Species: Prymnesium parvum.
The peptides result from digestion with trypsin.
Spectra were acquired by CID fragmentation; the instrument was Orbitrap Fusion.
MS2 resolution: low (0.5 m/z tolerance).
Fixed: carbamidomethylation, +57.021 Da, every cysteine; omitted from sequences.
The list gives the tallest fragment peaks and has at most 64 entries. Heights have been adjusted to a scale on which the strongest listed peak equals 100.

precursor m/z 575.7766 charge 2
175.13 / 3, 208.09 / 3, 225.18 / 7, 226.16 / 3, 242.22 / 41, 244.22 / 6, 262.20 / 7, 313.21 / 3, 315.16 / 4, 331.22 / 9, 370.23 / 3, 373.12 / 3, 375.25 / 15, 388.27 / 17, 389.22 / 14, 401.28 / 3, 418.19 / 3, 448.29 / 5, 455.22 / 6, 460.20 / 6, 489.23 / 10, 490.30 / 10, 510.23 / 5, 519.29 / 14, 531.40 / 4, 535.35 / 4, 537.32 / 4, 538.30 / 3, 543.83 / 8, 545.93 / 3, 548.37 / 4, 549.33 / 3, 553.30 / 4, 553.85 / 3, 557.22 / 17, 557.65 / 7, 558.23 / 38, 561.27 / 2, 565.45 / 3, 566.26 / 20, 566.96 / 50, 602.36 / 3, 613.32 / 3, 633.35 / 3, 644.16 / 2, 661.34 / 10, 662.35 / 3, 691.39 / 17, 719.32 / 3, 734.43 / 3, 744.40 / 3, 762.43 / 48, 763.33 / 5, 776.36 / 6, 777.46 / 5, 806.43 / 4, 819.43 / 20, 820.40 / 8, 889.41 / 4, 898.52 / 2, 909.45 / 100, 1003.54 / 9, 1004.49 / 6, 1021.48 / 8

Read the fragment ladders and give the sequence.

Precursor neutral mass is 1149.539 Da (m/z 575.7766, charge state 2+).

y ladder, read from the C-terminal end, beginning with water plus a proton (19.018):
y1 175.13: +156.11 = R
y2 262.20: +87.07 = S
y3 375.25: +113.05 = L/I
y4 490.30: +115.05 = D
y6 691.39: +201.09 = a gap, perhaps N + S
y7 762.43: +71.04 = A
y8 909.45: +147.02 = a mass that would fit F, or M(+15.99)
From the final y ion to the whole peptide (MH+): 241.10 = a gap, perhaps K/Q + L/I

Series: b; read from: N-terminus; start: a proton (1.007):
b2 242.22: +241.21 = a gap, perhaps K/Q + L/I
b3 389.22: +147.00 = a mass that would fit F, or M(+15.99)
b4 460.20: +70.98 = A
b6 661.34: +201.14 = a gap, perhaps N + S
b7 776.36: +115.02 = D
b8 889.41: +113.05 = L/I
From the final b ion to the whole peptide (MH+ minus water): 243.13 = a gap, perhaps D + K/Q, or E + N, or G + W, or R + S

So far the sequence reads [241.21][147.00]A[201.14]DLSR, with masses in place of the unread parts. Each L may be isoleucine.

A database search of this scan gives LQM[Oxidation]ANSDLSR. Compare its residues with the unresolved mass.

241.21 = LQ (calculated 241.143)
147.00 = M[Oxidation] (calculated 147.035)
201.14 = NS (calculated 201.075)
Calculated mass 1149.545 Da; observed 1149.539 Da.

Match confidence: 99%
Peak labels: 175.13 [y1]; 225.18 [b2-NH3]; 242.22 [b2]; 244.22 [y2-H2O]; 262.20 [y2]; 375.25 [y3]; 389.22 [b3]; 455.22 [y8^2]; 460.20 [b4]; 490.30 [y4]; 519.29 [y9^2]; 557.22 [b5-NH3]; 566.96 [parent-H2O^2]; 633.35 [a6]; 661.34 [b6]; 662.35 [b6 M+1]; 691.39 [y6]; 744.40 [y7-H2O]; 762.43 [y7]; 763.33 [y7 M+1]; 776.36 [b7]; 889.41 [b8]; 909.45 [y8]